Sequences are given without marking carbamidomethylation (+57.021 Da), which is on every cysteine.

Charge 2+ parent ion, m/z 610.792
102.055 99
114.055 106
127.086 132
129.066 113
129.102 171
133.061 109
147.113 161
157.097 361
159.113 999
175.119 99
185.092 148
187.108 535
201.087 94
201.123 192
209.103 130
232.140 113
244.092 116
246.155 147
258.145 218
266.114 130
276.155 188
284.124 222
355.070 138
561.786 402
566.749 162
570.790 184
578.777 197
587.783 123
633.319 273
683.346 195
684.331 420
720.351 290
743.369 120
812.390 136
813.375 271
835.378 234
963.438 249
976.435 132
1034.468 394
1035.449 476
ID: SVAGADSPQSSSK
Probability correct: 99%
Other candidates: none found
Calculated monoisotopic mass: 1219.5681 Da; Cleavages seen: 7 of 12; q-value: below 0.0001; Protein: Isoleucine--tRNA ligase, mitochondrial (Iars2, Q8BIJ6); Precursor neutral mass: 1219.569 Da; Order not shown by the fragments: S1-V2, G4-A5, P8-Q9
Fragment matches:
129.066 → AG internal
129.102 → y1-H2O+
147.113 → y1+
157.097 → SP-CO internal
159.113 → a2+
185.092 → SP internal
187.108 → b2+
244.092 → GAD internal
258.145 → b3+
633.319 → y6+
720.351 → y7+
813.375 → b9+
835.378 → y8+
963.438 → y10+
1034.468 → y11+

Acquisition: This sample is of Mus musculus origin. Recorded for this sample: genotype: wild type. Digestion was done with trypsin. The spectra come from Q Exactive Plus, and fragmentation was by HCD.